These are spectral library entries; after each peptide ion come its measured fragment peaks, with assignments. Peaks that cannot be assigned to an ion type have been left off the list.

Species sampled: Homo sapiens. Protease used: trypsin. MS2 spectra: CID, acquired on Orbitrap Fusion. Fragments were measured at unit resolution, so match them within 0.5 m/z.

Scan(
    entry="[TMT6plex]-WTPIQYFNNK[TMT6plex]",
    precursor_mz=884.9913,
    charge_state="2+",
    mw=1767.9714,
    peak_list=[
    (1252.65, 100, "y_8"),
    (876.09, 45, "parent-H2O++"),
    (1353.67, 33, "y_9"),
    (517.19, 31, "b_2"),
    (416.19, 21, "b_1"),
    (751.38, 18, "y_4"),
    (914.55, 16, "y_5"),
    (1253.64, 11, "y_8 13C"),
    (604.27, 11, "y_3"),
    (727.30, 10, "b_4"),
    (1042.48, 9, "y_6"),
    (388.17, 8, "a_1"),
    (490.28, 8, "y_2"),
    (1018.56, 7, "b_6")
]
)
Match probability: 99%

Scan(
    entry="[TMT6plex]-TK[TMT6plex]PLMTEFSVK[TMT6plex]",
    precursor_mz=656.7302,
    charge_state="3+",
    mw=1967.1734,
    peak_list=[
    (630.49, 100, "b_7++"),
    (703.95, 53, "b_8++"),
    (650.84, 44, "parent-H2O+++"),
    (562.30, 43, "y_3"),
    (709.42, 37, "y_4"),
    (515.29, 36, "b_5++"),
    (376.23, 34, "y_1"),
    (747.53, 28, "b_9++"),
    (565.86, 27, "b_6++"),
    (475.29, 26, "y_2"),
    (449.93, 24, "b_4++"),
    (738.36, 19, "b_9-H2O++"),
    (788.10, 17, "b_10-H2O++"),
    (939.57, 17, "y_6"),
    (838.52, 16, "y_5"),
    (621.24, 15, "b_7-H2O++"),
    (898.51, 14, "b_4"),
    (344.66, 13, "b_2++"),
    (710.37, 13, "y_4 13C"),
    (1280.67, 10, "y_9"),
    (688.34, 10, "b_2"),
    (819.77, 9, "y_10++"),
    (563.43, 9, "y_3 13C"),
    (1070.51, 9, "y_7"),
    (797.07, 9, "b_10++"),
    (940.49, 6, "y_6 13C"),
    (641.01, 5, "y_9++"),
    (377.21, 5, "y_1 13C"),
    (1281.66, 5, "y_9 13C"),
    (821.50, 5, "y_5-NH3"),
    (839.53, 5, "y_5 13C")
]
)
Match probability: 99%

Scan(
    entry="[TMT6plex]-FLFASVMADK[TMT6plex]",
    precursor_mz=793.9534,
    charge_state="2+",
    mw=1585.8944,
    peak_list=[
    (1211.58, 100, "b_9"),
    (376.22, 79, "y_1"),
    (693.34, 44, "y_4"),
    (637.35, 39, "b_3"),
    (1097.53, 39, "y_8"),
    (1210.60, 39, "y_9"),
    (950.50, 38, "y_7"),
    (708.41, 37, "b_4"),
    (879.45, 35, "y_6"),
    (490.31, 35, "b_2"),
    (784.81, 33, "parent-H2O++"),
    (894.39, 32, "b_6"),
    (1025.50, 26, "b_7"),
    (562.31, 25, "y_3"),
    (876.48, 22, "b_6-H2O"),
    (1096.51, 13, "b_8"),
    (777.37, 13, "b_5-H2O"),
    (491.26, 12, "y_2"),
    (709.41, 11, "b_4 13C"),
    (895.45, 10, "b_6 13C"),
    (1212.56, 9, "b_9 13C")
]
)
Match probability: 99%

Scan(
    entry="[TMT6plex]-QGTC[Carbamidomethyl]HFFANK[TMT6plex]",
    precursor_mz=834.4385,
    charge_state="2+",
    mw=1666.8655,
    peak_list=[
    (708.36, 100, "y_4"),
    (490.24, 86, "y_2"),
    (561.30, 86, "y_3"),
    (1293.52, 75, "y_9-NH3"),
    (960.37, 53, "b_6"),
    (1310.53, 52, "y_9"),
    (992.54, 48, "y_6"),
    (676.27, 47, "b_4"),
    (516.18, 40, "b_3"),
    (376.07, 38, "y_1"),
    (1294.49, 34, "y_9-NH3 13C"),
    (491.21, 32, "y_2 13C"),
    (656.06, 32, "y_9++")
]
)
Match probability: 99%